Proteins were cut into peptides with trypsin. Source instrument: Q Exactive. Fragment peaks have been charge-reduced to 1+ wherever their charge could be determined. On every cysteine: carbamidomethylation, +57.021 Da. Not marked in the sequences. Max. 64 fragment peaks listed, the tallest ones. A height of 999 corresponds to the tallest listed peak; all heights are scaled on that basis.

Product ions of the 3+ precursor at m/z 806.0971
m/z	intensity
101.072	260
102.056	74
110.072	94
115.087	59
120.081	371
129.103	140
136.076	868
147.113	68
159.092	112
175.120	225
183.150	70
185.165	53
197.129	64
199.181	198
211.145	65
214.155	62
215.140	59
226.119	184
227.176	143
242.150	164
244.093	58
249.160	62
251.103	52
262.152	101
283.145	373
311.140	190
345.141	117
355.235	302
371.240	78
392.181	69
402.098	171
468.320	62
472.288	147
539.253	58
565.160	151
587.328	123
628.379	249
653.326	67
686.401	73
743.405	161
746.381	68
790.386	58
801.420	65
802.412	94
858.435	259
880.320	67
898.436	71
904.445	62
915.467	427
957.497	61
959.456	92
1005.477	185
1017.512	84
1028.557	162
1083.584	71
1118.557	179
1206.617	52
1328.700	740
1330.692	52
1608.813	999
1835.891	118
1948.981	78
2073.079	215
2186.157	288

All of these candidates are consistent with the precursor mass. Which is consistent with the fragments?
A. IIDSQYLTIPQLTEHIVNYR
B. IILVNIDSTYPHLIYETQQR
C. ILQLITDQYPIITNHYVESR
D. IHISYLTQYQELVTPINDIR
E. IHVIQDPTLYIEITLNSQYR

Choice C, ILQLITDQYPIITNHYVESR. Matched b and y ions: 2 for A, 2 for B, 13 for C, 2 for D and 2 for E.

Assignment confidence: secure, 99%
Identified fragments:
imm Q 101.072
imm E 102.056
imm H 110.072
imm Y 136.076
y1 175.120
a2 199.181
b2 227.176
y2 262.152
TDQ internal 345.141
b3 355.235
YVE internal 392.181
b4 468.320
y5 653.326
y12 2+ 746.381
y6 790.386
y8 1005.477
y9 1118.557
y11 1328.700
y15 1835.891
y16 1948.981